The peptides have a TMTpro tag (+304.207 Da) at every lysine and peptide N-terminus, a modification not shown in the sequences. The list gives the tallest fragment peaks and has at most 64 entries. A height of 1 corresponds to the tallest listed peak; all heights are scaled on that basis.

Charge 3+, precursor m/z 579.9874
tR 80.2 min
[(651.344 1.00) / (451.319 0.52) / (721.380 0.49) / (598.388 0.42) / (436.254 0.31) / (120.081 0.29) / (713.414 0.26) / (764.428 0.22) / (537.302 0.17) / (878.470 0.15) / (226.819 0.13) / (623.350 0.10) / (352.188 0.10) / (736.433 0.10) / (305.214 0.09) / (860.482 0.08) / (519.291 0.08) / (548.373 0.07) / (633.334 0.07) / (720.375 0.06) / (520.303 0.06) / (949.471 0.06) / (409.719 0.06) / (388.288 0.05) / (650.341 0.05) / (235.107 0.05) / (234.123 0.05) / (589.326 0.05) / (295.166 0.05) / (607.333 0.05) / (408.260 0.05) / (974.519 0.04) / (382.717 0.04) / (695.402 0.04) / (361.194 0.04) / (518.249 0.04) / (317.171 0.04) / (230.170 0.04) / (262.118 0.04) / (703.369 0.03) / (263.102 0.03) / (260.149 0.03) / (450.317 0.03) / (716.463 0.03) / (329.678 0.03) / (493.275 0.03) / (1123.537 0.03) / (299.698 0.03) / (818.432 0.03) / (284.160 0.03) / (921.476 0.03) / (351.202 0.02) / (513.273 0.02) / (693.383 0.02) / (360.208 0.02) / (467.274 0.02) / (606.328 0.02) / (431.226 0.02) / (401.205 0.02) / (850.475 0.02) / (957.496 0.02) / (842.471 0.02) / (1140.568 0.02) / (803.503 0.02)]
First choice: MTNINFDFK
Estimated confidence: confident
Elemental formula: C67[13C]14H126N14[15N]4O21S | Intensity explained: 69% | Bonds covered: 8 of 8
Peak annotations: 120.081 = imm(F); 234.123 = NF-CO internal; 235.107 = FD-CO internal; 262.118 = NF internal; 263.102 = FD internal; 299.698 = y2++; 305.214 = tag ion; 408.260 = a1; 436.254 = b1; 451.319 = y1; 519.291 = b2-H2O; 537.302 = b2; 598.388 = y2; 623.350 = a3; 633.334 = b3-H2O; 651.344 = b3; 695.402 = y3-H2O; 713.414 = y3; 736.433 = a4; 764.428 = b4; 842.471 = y4-H2O; 850.475 = a5; 860.482 = y4; 878.470 = b5; 957.496 = y5-NH3; 974.519 = y5; 1123.537 = b7-NH3; 1140.568 = b7

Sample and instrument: The biological material was derived from Bdellovibrio bacteriovorus HD100. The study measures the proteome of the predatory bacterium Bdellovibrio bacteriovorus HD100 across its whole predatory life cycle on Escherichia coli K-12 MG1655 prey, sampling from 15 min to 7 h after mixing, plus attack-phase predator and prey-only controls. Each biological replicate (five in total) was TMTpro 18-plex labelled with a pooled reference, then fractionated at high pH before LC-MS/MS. The peptides result from digestion with trypsin. MS instrument: Orbitrap Fusion Lumos.